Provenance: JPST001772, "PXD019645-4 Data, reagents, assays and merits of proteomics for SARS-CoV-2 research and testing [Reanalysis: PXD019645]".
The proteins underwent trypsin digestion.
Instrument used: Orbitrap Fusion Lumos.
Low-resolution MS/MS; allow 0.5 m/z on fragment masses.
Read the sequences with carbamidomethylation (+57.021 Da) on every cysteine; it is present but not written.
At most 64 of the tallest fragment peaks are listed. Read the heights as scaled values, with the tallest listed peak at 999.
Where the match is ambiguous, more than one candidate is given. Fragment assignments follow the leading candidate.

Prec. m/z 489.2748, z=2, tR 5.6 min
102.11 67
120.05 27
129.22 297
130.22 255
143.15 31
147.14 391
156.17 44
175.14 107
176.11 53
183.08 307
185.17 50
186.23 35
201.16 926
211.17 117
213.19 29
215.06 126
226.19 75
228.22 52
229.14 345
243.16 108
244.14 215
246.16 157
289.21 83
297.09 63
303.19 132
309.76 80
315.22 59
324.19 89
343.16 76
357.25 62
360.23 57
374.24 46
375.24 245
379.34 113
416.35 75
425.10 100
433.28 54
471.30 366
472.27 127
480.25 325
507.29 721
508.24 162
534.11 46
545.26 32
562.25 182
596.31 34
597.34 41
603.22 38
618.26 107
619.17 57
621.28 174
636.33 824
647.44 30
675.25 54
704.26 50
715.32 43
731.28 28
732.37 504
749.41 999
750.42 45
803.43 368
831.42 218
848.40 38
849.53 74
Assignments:
y1: 147.14
y2: 303.19
y4: 507.29
y5: 636.33
y6: 749.41
y6^2+: 375.24
y7: 848.40
b2: 229.14
b4: 471.30
b6: 675.25
b7: 831.42
y3-17: 433.28
y5-18: 618.26
y5-18^2+: 309.76
y6-17: 732.37
b2-18: 211.17
b3-18: 324.19
a1: 102.11
a2: 201.16
parent-18^2+: 480.25
immonium F: 120.05
b4 13C: 472.27
y4 13C: 508.24
y5-18 13C: 619.17
y6 13C: 750.42
Match: EVLEGFRK [99%]
Mods: none; Chemical formula: C44H72N12O13; Calculated mass: 976.5342 Da; Error: +0.9 ppm; Intensity explained: 65%; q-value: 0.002; Precursor neutral mass: 976.535 Da; Residues whose order the peaks leave open: G5-F6